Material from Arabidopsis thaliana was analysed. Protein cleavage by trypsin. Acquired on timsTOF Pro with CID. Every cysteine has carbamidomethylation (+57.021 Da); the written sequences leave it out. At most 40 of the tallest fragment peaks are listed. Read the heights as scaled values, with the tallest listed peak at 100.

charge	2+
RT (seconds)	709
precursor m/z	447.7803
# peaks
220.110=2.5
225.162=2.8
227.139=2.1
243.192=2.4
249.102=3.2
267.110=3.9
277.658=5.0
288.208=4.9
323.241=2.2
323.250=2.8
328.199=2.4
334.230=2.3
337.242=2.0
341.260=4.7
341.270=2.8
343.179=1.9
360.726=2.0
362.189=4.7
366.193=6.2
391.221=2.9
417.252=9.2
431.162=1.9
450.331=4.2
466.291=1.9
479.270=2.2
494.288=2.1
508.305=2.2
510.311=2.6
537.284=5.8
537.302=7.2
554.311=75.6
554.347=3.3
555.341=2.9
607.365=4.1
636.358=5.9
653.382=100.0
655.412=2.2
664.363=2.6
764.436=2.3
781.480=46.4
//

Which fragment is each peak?
225.16: b2-NH3
249.10: int(HE-H2O)
267.11: int(HE)
277.66: y4^2+
288.21: y2
323.25: b3-H2O
341.26: b3
360.73: b6^2+
417.25: y3
479.27: int(VHEL)
537.28: y4-NH3
554.31: y4
607.37: b5
636.36: y5-NH3
653.38: y5
781.48: y6

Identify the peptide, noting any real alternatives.
IKVHELR
Certainty: 99%

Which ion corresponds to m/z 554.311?
The signal at m/z 554.311 corresponds to y4, namely the last 4 residues (HELR), charge 1+.

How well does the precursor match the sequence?
+1.5 ppm, based on a calculated m/z of 447.7796.

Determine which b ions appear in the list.
b3, b5 and b6.

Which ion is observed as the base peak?
That peak, m/z 653.382, is y5: the last 5 residues (VHELR), charge 1+.